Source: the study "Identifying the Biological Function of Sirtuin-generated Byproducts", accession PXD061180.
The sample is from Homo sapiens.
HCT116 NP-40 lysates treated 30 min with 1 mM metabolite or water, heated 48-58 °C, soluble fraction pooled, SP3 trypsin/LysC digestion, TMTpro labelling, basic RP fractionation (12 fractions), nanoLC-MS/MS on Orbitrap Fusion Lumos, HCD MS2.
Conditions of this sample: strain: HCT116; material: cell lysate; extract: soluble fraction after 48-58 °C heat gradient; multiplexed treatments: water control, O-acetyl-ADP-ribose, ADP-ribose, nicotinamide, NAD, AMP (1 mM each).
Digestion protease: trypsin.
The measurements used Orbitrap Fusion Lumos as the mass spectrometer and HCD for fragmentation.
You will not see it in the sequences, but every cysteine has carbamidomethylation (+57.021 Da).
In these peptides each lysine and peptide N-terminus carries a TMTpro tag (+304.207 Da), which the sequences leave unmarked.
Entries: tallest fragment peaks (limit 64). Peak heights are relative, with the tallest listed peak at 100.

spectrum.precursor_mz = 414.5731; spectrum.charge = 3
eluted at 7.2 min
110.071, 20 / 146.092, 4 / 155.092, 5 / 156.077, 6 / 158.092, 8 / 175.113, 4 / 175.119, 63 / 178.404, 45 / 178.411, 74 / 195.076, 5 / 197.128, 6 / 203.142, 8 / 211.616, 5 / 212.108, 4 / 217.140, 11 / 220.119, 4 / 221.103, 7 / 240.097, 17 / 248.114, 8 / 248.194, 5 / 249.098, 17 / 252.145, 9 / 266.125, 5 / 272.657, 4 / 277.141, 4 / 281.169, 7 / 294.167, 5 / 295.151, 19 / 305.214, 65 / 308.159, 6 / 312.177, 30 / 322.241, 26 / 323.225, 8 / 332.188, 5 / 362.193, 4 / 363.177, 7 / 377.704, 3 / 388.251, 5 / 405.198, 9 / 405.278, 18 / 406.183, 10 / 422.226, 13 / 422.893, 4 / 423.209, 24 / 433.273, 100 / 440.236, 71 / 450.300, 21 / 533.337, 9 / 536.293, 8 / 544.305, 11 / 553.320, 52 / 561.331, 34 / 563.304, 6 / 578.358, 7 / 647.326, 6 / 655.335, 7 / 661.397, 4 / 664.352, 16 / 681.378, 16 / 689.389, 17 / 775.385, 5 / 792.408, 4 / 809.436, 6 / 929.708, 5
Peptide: QQQIQHR - 90% or QQQLQHR - 10%
Modified residues: only the fixed ones
Chemical formula: C46[13C]7H89N17[15N]2O15
Calculated monoisotopic mass: 1240.6961 Da
Mass error: +1.1 ppm
Intensity explained: 61%
Bonds covered: 6 of 6
Assigned peaks (first sequence): immonium H 110.07; y1-NH3 158.09; y1 175.12; y3-NH3++ 212.11; internal QH 266.13; y2-H2O 294.17; y2-NH3 295.15; tag ion 305.21; y2 312.18; a1 405.28; y3-H2O 422.23; y3-NH3 423.21; b1 433.27; y3 440.24; a2 533.34; y4-NH3 536.29; b2-NH3 544.31; y4 553.32; b2 561.33; a3 661.40; y5-NH3 664.35; y5 681.38; b3 689.39; y6-NH3 792.41; y6 809.44